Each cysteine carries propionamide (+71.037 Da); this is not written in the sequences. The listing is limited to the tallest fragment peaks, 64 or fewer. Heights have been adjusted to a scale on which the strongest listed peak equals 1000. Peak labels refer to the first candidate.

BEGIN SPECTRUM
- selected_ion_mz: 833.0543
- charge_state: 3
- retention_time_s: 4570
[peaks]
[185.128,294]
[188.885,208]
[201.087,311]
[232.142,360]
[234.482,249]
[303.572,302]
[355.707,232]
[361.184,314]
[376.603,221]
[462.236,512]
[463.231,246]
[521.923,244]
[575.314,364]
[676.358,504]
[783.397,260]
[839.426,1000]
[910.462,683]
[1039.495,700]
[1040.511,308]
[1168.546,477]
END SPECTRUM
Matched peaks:
185.128  b(2)
201.087  internal AE
232.142  y(2)
361.184  y(3)
462.236  y(4)
575.314  y(5)
676.358  y(6)
783.397  b(8)
839.426  y(7)
910.462  y(8)
1039.495  y(9)
1168.546  y(10)
Assignment: ALSNPTAQAECTAEEAYTLTEGR, 99%
Modified residues: only the fixed ones | Formula: C103H165N29O41S | Theoretical neutral mass: 2496.1438 Da | Mass error: -1.1 ppm | Explained intensity: 74% | Backbone bonds with an ion: 11 of 22 | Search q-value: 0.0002 | Source protein: Malic enzyme (ME2, A0A3Q1MWG7) | Residues: 455-477 | Species: Bos taurus

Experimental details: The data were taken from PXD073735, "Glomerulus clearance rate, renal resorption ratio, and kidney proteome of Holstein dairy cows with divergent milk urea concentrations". This one is from Bos taurus. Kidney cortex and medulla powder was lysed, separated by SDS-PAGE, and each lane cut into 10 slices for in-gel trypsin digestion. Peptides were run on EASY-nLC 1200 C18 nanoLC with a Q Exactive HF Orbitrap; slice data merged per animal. Sample details: strain: German Holstein; material: kidney cortex and medulla; medium: total mixed ration, 15% crude protein. Digestion: trypsin. Measured on Q Exactive HF.